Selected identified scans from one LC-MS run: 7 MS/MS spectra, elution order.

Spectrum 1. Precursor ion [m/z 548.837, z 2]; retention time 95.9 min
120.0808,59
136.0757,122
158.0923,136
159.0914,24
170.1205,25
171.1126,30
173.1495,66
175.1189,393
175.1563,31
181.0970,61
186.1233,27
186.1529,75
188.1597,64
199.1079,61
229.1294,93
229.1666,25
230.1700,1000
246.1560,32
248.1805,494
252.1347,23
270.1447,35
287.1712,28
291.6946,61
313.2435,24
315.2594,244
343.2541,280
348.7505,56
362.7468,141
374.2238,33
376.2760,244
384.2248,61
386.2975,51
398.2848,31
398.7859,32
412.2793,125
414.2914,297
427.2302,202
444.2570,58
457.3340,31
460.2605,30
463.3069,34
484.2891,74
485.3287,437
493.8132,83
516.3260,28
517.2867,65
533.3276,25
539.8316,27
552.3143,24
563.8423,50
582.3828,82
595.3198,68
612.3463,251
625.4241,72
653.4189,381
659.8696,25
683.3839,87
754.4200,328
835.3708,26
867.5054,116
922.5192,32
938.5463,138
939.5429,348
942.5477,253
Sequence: (+229.16)-LAAPAPTAR (prob. 99%)
Ions assigned:
120.0808,59 <unassigned>
136.0757,122 <unassigned>
158.0923,136 <y1-17>
159.0914,24 <unassigned>
170.1205,25 <unassigned>
171.1126,30 <int PT-28>
173.1495,66 <unassigned>
175.1189,393 <y1>
175.1563,31 <unassigned>
181.0970,61 <int PT-18>
186.1233,27 <unassigned>
186.1529,75 <unassigned>
188.1597,64 <unassigned>
199.1079,61 <int PT>
229.1294,93 <y2-17>
229.1666,25 <unassigned>
230.1700,1000 <tag ion>
246.1560,32 <y2>
248.1805,494 <unassigned>
252.1347,23 <int APT-18>
270.1447,35 <int APT>
287.1712,28 <unassigned>
291.6946,61 <unassigned>
313.2435,24 <unassigned>
315.2594,244 <a1>
343.2541,280 <b1>
348.7505,56 <unassigned>
362.7468,141 <unassigned>
374.2238,33 <unassigned>
376.2760,244 <unassigned>
384.2248,61 <unassigned>
386.2975,51 <a2>
398.2848,31 <unassigned>
398.7859,32 <unassigned>
412.2793,125 <unassigned>
414.2914,297 <b2>
427.2302,202 <y4-17>
444.2570,58 <y4>
457.3340,31 <a3>
460.2605,30 <unassigned>
463.3069,34 <unassigned>
484.2891,74 <unassigned>
485.3287,437 <b3>
493.8132,83 <unassigned>
516.3260,28 <unassigned>
517.2867,65 <unassigned>
533.3276,25 <unassigned>
539.8316,27 <p-18(2+)>
552.3143,24 <unassigned>
563.8423,50 <unassigned>
582.3828,82 <b4>
595.3198,68 <y6-17>
612.3463,251 <y6>
625.4241,72 <a5>
653.4189,381 <b5>
659.8696,25 <unassigned>
683.3839,87 <y7>
754.4200,328 <y8>
835.3708,26 <unassigned>
867.5054,116 <unassigned>
922.5192,32 <unassigned>
938.5463,138 <unassigned>
939.5429,348 <unassigned>
942.5477,253 <unassigned>

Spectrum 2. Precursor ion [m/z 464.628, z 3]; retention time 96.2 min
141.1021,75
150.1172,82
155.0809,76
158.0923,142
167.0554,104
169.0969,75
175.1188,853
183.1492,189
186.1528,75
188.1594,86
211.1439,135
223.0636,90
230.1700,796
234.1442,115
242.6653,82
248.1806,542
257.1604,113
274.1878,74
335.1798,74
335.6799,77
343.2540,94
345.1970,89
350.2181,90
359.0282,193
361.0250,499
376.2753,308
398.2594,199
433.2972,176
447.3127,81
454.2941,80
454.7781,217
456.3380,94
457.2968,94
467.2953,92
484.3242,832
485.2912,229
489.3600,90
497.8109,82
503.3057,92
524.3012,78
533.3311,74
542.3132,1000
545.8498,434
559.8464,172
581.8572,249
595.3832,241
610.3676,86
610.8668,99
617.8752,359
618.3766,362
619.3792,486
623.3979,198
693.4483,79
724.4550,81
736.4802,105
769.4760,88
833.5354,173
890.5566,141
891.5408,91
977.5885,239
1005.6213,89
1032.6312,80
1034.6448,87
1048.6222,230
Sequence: (+229.16)-PASGPIRPIVR (prob. 99%)
Ions assigned:
141.1021,75 <unassigned>
150.1172,82 <unassigned>
155.0809,76 <int GP>
158.0923,142 <y1-17>
167.0554,104 <unassigned>
169.0969,75 <unassigned>
175.1188,853 <y1>
183.1492,189 <int PI-28>
186.1528,75 <unassigned>
188.1594,86 <unassigned>
211.1439,135 <int PI>
223.0636,90 <unassigned>
230.1700,796 <tag ion>
234.1442,115 <unassigned>
242.6653,82 <y4(2+)>
248.1806,542 <unassigned>
257.1604,113 <y2-17>
274.1878,74 <y2>
335.1798,74 <unassigned>
335.6799,77 <unassigned>
343.2540,94 <unassigned>
345.1970,89 <unassigned>
350.2181,90 <unassigned>
359.0282,193 <unassigned>
361.0250,499 <unassigned>
376.2753,308 <unassigned>
398.2594,199 <b2>
433.2972,176 <unassigned>
447.3127,81 <unassigned>
454.2941,80 <y8(2+)>
454.7781,217 <b7(2+)>
456.3380,94 <unassigned>
457.2968,94 <a3>
467.2953,92 <y4-17>
484.3242,832 <y4>
485.2912,229 <b3>
489.3600,90 <unassigned>
497.8109,82 <y9(2+)>
503.3057,92 <b8(2+)>
524.3012,78 <b4-18>
533.3311,74 <y10(2+)>
542.3132,1000 <b4>
545.8498,434 <unassigned>
559.8464,172 <b9(2+)>
581.8572,249 <unassigned>
595.3832,241 <unassigned>
610.3676,86 <unassigned>
610.8668,99 <unassigned>
617.8752,359 <unassigned>
618.3766,362 <unassigned>
619.3792,486 <unassigned>
623.3979,198 <y5-17>
693.4483,79 <unassigned>
724.4550,81 <unassigned>
736.4802,105 <y6-17>
769.4760,88 <unassigned>
833.5354,173 <y7-17>
890.5566,141 <unassigned>
891.5408,91 <unassigned>
977.5885,239 <y9-17>
1005.6213,89 <unassigned>
1032.6312,80 <unassigned>
1034.6448,87 <unassigned>
1048.6222,230 <y10-17>

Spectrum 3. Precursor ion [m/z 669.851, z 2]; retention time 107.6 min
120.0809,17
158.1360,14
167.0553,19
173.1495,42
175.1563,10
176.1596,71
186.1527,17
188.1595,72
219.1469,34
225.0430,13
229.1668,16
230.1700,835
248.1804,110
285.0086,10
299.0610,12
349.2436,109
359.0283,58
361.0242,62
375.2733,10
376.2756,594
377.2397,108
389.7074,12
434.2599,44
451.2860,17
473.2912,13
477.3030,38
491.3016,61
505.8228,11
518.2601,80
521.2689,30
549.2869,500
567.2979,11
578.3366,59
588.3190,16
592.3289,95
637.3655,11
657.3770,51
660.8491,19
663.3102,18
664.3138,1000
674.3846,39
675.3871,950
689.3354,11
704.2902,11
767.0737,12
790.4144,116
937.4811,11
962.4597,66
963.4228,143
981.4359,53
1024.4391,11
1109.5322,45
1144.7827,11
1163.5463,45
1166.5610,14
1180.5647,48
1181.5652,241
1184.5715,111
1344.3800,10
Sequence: (+229.16)-FGDDPSDK(+229.16) (prob. 99%)
Ions assigned:
120.0809,17 <imm. F>
158.1360,14 <unassigned>
167.0553,19 <unassigned>
173.1495,42 <unassigned>
175.1563,10 <unassigned>
176.1596,71 <unassigned>
186.1527,17 <unassigned>
188.1595,72 <unassigned>
219.1469,34 <unassigned>
225.0430,13 <unassigned>
229.1668,16 <unassigned>
230.1700,835 <tag ion>
248.1804,110 <unassigned>
285.0086,10 <unassigned>
299.0610,12 <unassigned>
349.2436,109 <a1>
359.0283,58 <unassigned>
361.0242,62 <unassigned>
375.2733,10 <unassigned>
376.2756,594 <y1>
377.2397,108 <b1>
389.7074,12 <unassigned>
434.2599,44 <b2>
451.2860,17 <unassigned>
473.2912,13 <y2-18>
477.3030,38 <unassigned>
491.3016,61 <y2>
505.8228,11 <unassigned>
518.2601,80 <unassigned>
521.2689,30 <unassigned>
549.2869,500 <b3>
567.2979,11 <unassigned>
578.3366,59 <y3>
588.3190,16 <unassigned>
592.3289,95 <unassigned>
637.3655,11 <unassigned>
657.3770,51 <y4-18>
660.8491,19 <p-18(2+)>
663.3102,18 <unassigned>
664.3138,1000 <b4>
674.3846,39 <unassigned>
675.3871,950 <y4>
689.3354,11 <unassigned>
704.2902,11 <unassigned>
767.0737,12 <unassigned>
790.4144,116 <y5>
937.4811,11 <unassigned>
962.4597,66 <y7>
963.4228,143 <b7>
981.4359,53 <unassigned>
1024.4391,11 <unassigned>
1109.5322,45 <unassigned>
1144.7827,11 <unassigned>
1163.5463,45 <unassigned>
1166.5610,14 <unassigned>
1180.5647,48 <unassigned>
1181.5652,241 <unassigned>
1184.5715,111 <unassigned>
1344.3800,10 <unassigned>

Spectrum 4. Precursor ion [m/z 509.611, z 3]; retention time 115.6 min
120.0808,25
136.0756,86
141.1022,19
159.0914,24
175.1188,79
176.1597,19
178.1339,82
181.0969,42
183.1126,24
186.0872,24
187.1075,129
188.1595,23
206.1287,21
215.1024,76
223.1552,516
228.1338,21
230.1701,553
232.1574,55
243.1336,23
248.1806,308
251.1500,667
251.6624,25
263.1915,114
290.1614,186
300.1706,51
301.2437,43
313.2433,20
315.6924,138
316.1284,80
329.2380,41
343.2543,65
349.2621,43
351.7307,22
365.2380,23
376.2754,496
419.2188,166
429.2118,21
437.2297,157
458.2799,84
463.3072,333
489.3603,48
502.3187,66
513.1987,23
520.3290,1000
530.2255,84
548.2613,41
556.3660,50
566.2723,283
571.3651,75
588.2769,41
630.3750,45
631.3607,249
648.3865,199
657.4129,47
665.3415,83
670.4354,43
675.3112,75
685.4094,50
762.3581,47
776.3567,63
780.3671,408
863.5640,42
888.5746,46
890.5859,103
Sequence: HLWEVDVQGSK(+229.16) (prob. 99%)
Ions assigned:
120.0808,25 <unassigned>
136.0756,86 <unassigned>
141.1022,19 <unassigned>
159.0914,24 <imm. W>
175.1188,79 <unassigned>
176.1597,19 <unassigned>
178.1339,82 <unassigned>
181.0969,42 <unassigned>
183.1126,24 <unassigned>
186.0872,24 <int QG>
187.1075,129 <int VD-28>
188.1595,23 <unassigned>
206.1287,21 <unassigned>
215.1024,76 <int VD>
223.1552,516 <a2>
228.1338,21 <int VQ>
230.1701,553 <tag ion>
232.1574,55 <y2(2+)>
243.1336,23 <unassigned>
248.1806,308 <unassigned>
251.1500,667 <b2>
251.6624,25 <y3-18(2+)>
263.1915,114 <unassigned>
290.1614,186 <unassigned>
300.1706,51 <int LW>
301.2437,43 <unassigned>
313.2433,20 <unassigned>
315.6924,138 <y4-18(2+)>
316.1284,80 <int WE>
329.2380,41 <unassigned>
343.2543,65 <unassigned>
349.2621,43 <unassigned>
351.7307,22 <unassigned>
365.2380,23 <unassigned>
376.2754,496 <y1>
419.2188,166 <b3-18>
429.2118,21 <int LWE>
437.2297,157 <b3>
458.2799,84 <unassigned>
463.3072,333 <y2>
489.3603,48 <unassigned>
502.3187,66 <y3-18>
513.1987,23 <unassigned>
520.3290,1000 <y3>
530.2255,84 <int WEVD>
548.2613,41 <b4-18>
556.3660,50 <unassigned>
566.2723,283 <b4>
571.3651,75 <unassigned>
588.2769,41 <unassigned>
630.3750,45 <y4-18>
631.3607,249 <y4-17>
648.3865,199 <y4>
657.4129,47 <unassigned>
665.3415,83 <b5>
670.4354,43 <unassigned>
675.3112,75 <unassigned>
685.4094,50 <unassigned>
762.3581,47 <b6-18>
776.3567,63 <unassigned>
780.3671,408 <b6>
863.5640,42 <unassigned>
888.5746,46 <unassigned>
890.5859,103 <unassigned>

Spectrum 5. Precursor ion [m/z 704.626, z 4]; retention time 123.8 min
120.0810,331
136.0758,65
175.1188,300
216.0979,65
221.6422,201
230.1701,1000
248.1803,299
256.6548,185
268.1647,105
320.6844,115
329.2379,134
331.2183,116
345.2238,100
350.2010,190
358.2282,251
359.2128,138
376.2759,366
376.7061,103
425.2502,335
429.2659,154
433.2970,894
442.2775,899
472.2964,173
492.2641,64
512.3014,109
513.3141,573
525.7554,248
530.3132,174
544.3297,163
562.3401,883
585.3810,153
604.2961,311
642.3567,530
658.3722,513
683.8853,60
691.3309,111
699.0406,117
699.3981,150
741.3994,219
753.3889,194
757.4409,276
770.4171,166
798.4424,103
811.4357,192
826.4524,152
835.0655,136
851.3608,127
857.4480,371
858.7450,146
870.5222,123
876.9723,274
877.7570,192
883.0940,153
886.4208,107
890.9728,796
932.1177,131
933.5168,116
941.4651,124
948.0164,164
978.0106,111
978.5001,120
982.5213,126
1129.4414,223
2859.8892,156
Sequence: (+229.16)-QATQVLQEM(+15.99)RDLGELSQEAPGLR picked at isotope +1 (prob. 90%)
Ions assigned:
120.0810,331 <unassigned>
136.0758,65 <unassigned>
175.1188,300 <y1>
216.0979,65 <unassigned>
221.6422,201 <y4(2+)>
230.1701,1000 <tag ion>
248.1803,299 <unassigned>
256.6548,185 <unassigned>
268.1647,105 <int PGL>
320.6844,115 <unassigned>
329.2379,134 <unassigned>
331.2183,116 <unassigned>
345.2238,100 <y3>
350.2010,190 <unassigned>
358.2282,251 <b1>
359.2128,138 <unassigned>
376.2759,366 <unassigned>
376.7061,103 <y7-18(2+)>
425.2502,335 <y4-17>
429.2659,154 <b2>
433.2970,894 <unassigned>
442.2775,899 <y4>
472.2964,173 <unassigned>
492.2641,64 <unassigned>
512.3014,109 <b3-18>
513.3141,573 <y5>
525.7554,248 <unassigned>
530.3132,174 <b3>
544.3297,163 <unassigned>
562.3401,883 <unassigned>
585.3810,153 <unassigned>
604.2961,311 <unassigned>
642.3567,530 <y6>
658.3722,513 <b4>
683.8853,60 <unassigned>
691.3309,111 <unassigned>
699.0406,117 <unassigned>
699.3981,150 <unassigned>
741.3994,219 <unassigned>
753.3889,194 <y7-17>
757.4409,276 <b5>
770.4171,166 <y7>
798.4424,103 <unassigned>
811.4357,192 <unassigned>
826.4524,152 <unassigned>
835.0655,136 <unassigned>
851.3608,127 <unassigned>
857.4480,371 <y8>
858.7450,146 <unassigned>
870.5222,123 <b6>
876.9723,274 <unassigned>
877.7570,192 <unassigned>
883.0940,153 <unassigned>
886.4208,107 <unassigned>
890.9728,796 <unassigned>
932.1177,131 <unassigned>
933.5168,116 <unassigned>
941.4651,124 <unassigned>
948.0164,164 <unassigned>
978.0106,111 <unassigned>
978.5001,120 <unassigned>
982.5213,126 <unassigned>
1129.4414,223 <unassigned>
2859.8892,156 <unassigned>

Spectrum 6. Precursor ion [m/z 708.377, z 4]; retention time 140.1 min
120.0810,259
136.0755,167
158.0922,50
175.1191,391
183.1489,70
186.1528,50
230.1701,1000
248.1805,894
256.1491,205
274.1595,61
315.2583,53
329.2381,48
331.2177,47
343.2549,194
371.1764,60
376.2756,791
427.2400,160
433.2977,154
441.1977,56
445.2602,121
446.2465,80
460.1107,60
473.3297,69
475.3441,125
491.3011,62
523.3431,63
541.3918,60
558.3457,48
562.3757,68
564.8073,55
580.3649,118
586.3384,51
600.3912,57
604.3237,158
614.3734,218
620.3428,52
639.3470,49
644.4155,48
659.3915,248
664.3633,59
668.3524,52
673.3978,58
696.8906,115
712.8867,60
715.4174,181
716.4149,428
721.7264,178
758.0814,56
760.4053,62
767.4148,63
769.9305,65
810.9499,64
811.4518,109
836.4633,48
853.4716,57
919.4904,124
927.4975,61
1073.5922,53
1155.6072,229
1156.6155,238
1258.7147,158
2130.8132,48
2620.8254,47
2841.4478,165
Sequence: (+229.16)-SLGLVDRNNEPLTHAM(+15.99)YNLASLR picked at isotope +1 (prob. 85%)
Ions assigned:
120.0810,259 <unassigned>
136.0755,167 <imm. Y>
158.0922,50 <y1-17>
175.1191,391 <y1>
183.1489,70 <unassigned>
186.1528,50 <unassigned>
230.1701,1000 <tag ion>
248.1805,894 <unassigned>
256.1491,205 <unassigned>
274.1595,61 <unassigned>
315.2583,53 <unassigned>
329.2381,48 <unassigned>
331.2177,47 <unassigned>
343.2549,194 <unassigned>
371.1764,60 <unassigned>
376.2756,791 <unassigned>
427.2400,160 <unassigned>
433.2977,154 <unassigned>
441.1977,56 <unassigned>
445.2602,121 <unassigned>
446.2465,80 <unassigned>
460.1107,60 <unassigned>
473.3297,69 <unassigned>
475.3441,125 <unassigned>
491.3011,62 <unassigned>
523.3431,63 <unassigned>
541.3918,60 <unassigned>
558.3457,48 <unassigned>
562.3757,68 <unassigned>
564.8073,55 <unassigned>
580.3649,118 <unassigned>
586.3384,51 <unassigned>
600.3912,57 <b4>
604.3237,158 <unassigned>
614.3734,218 <unassigned>
620.3428,52 <unassigned>
639.3470,49 <unassigned>
644.4155,48 <unassigned>
659.3915,248 <unassigned>
664.3633,59 <b10(2+)>
668.3524,52 <unassigned>
673.3978,58 <y6>
696.8906,115 <unassigned>
712.8867,60 <b11(2+)>
715.4174,181 <unassigned>
716.4149,428 <unassigned>
721.7264,178 <unassigned>
758.0814,56 <unassigned>
760.4053,62 <unassigned>
767.4148,63 <unassigned>
769.9305,65 <unassigned>
810.9499,64 <b13-18(2+)>
811.4518,109 <b13-18(2+) isotope>
836.4633,48 <y7>
853.4716,57 <unassigned>
919.4904,124 <unassigned>
927.4975,61 <unassigned>
1073.5922,53 <unassigned>
1155.6072,229 <unassigned>
1156.6155,238 <unassigned>
1258.7147,158 <unassigned>
2130.8132,48 <unassigned>
2620.8254,47 <unassigned>
2841.4478,165 <unassigned>

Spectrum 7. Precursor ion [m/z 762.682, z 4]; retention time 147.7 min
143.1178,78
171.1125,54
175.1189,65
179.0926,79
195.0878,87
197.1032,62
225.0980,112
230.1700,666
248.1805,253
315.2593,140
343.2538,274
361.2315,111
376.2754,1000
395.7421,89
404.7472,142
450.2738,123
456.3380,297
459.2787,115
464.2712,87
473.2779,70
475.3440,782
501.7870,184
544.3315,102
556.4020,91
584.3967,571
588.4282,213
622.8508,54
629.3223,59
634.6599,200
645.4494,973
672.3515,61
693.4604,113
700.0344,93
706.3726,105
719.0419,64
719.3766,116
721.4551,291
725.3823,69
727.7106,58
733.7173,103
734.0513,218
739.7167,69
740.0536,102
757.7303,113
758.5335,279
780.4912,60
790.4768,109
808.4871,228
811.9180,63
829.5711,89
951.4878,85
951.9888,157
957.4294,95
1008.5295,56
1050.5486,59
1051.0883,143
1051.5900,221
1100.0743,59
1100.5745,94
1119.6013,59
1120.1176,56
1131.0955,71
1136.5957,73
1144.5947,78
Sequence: (+229.16)-ILQHSHGIEEERQDLTTALGLVK(+229.16) picked at isotope +2 (prob. 98%)
Ions assigned:
143.1178,78 <int GI-28>
171.1125,54 <int GI>
175.1189,65 <unassigned>
179.0926,79 <unassigned>
195.0878,87 <int HG>
197.1032,62 <int HS-28>
225.0980,112 <int HS>
230.1700,666 <tag ion>
248.1805,253 <unassigned>
315.2593,140 <a1>
343.2538,274 <b1>
361.2315,111 <b4(2+)>
376.2754,1000 <y1>
395.7421,89 <b5-18(2+)>
404.7472,142 <b5(2+)>
450.2738,123 <unassigned>
456.3380,297 <b2>
459.2787,115 <unassigned>
464.2712,87 <b6-18(2+)>
473.2779,70 <b6(2+)>
475.3440,782 <y2>
501.7870,184 <b7(2+)>
544.3315,102 <unassigned>
556.4020,91 <a3>
584.3967,571 <b3>
588.4282,213 <y3>
622.8508,54 <b9(2+)>
629.3223,59 <unassigned>
634.6599,200 <b14(3+)>
645.4494,973 <y4>
672.3515,61 <b15(3+)>
693.4604,113 <a4>
700.0344,93 <unassigned>
706.3726,105 <unassigned>
719.0419,64 <unassigned>
719.3766,116 <unassigned>
721.4551,291 <b4>
725.3823,69 <unassigned>
727.7106,58 <unassigned>
733.7173,103 <unassigned>
734.0513,218 <unassigned>
739.7167,69 <b17(3+)>
740.0536,102 <b17(3+) isotope>
757.7303,113 <unassigned>
758.5335,279 <y5>
780.4912,60 <a5>
790.4768,109 <b5-18>
808.4871,228 <b5>
811.9180,63 <unassigned>
829.5711,89 <y6>
951.4878,85 <b14(2+)>
951.9888,157 <b14(2+) isotope>
957.4294,95 <unassigned>
1008.5295,56 <unassigned>
1050.5486,59 <unassigned>
1051.0883,143 <y17(2+)>
1051.5900,221 <y17(2+) isotope>
1100.0743,59 <b17-18(2+)>
1100.5745,94 <b17-18(2+) isotope>
1119.6013,59 <unassigned>
1120.1176,56 <unassigned>
1131.0955,71 <unassigned>
1136.5957,73 <unassigned>
1144.5947,78 <b18(2+)>

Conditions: The sample comes from Homo sapiens. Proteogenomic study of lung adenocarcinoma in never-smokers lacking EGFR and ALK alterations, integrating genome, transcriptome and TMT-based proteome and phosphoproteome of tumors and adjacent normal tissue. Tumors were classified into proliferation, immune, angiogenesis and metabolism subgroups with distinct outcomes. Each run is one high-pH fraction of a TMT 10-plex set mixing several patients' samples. Experimental condition: material: lung tissue; clinical group: never-smoker lung adenocarcinoma without EGFR or ALK alteration; extract: tryptic peptides, high-pH reversed-phase fraction, global proteome; fraction: 4. The enzyme used for digestion was trypsin. Run on Q Exactive, fragmented with HCD.